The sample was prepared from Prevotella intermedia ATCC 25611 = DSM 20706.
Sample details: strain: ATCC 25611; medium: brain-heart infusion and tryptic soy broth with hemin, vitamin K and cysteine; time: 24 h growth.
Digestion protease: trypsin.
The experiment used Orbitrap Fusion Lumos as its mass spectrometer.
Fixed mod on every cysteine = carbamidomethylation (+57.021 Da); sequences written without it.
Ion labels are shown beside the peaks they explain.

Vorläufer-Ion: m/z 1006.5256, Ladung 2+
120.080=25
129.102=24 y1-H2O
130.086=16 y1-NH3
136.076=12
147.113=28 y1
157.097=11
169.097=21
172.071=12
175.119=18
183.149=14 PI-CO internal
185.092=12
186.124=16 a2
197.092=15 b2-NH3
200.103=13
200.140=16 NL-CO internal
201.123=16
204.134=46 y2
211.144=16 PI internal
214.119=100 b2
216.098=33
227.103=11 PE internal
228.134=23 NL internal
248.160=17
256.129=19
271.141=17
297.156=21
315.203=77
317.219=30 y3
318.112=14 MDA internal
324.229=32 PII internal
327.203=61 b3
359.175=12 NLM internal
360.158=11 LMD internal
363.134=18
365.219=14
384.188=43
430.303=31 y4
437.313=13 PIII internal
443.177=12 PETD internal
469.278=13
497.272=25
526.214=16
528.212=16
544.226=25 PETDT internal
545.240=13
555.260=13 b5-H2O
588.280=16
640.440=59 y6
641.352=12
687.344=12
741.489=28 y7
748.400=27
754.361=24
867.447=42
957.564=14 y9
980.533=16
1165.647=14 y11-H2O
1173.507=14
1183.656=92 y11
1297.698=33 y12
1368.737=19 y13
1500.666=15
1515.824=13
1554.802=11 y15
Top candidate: VNLMDAANPETDTPIIIGK - high
Formula: C87H146N22O30S; Mass error: +3.5 ppm; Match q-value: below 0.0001